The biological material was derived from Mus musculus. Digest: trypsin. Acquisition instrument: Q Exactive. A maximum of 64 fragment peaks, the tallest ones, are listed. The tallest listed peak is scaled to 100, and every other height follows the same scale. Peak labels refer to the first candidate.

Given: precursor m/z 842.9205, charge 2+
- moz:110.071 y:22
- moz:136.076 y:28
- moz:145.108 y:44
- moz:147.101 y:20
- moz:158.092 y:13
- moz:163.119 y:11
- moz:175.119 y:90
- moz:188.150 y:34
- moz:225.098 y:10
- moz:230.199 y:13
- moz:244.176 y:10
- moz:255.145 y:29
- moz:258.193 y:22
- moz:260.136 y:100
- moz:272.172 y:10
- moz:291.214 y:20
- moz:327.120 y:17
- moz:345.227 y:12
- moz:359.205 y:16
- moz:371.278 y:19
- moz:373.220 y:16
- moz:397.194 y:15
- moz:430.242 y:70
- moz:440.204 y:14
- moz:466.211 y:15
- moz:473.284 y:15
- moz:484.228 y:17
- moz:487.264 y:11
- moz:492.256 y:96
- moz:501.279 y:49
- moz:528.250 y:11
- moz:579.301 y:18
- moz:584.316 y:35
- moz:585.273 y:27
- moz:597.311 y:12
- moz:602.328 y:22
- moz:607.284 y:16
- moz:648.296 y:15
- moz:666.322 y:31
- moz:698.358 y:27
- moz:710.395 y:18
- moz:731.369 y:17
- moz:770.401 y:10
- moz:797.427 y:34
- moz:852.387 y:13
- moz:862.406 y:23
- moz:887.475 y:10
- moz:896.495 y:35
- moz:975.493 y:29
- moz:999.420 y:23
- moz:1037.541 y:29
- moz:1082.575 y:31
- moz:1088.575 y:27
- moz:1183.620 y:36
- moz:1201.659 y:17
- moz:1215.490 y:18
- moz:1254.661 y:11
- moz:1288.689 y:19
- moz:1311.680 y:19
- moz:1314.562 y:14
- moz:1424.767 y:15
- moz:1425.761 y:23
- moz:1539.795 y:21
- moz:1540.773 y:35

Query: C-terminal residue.
The residue is arginine (R).

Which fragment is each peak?
136.076: imm(Y), 145.108: whole tag, 158.092: y1-17, 175.119: y1, 230.199: a1, 258.193: b1, 371.278: b2, 666.322: y5, 999.420: y8, 1215.490: y10, 1314.562: y11

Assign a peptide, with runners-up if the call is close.
[+144.1021]-LLVTDMSDAEQYR
Confidence: almost certain, 99%
Alternative assignments: nothing close

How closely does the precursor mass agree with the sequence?
Calculated m/z 842.9203 implies an error of +0.3 ppm.

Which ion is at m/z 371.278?
m/z 371.278 = b2; the first 2 residues (LL), charge 1+.

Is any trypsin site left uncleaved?
Missed sites: 0.

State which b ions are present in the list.
b1 and b2.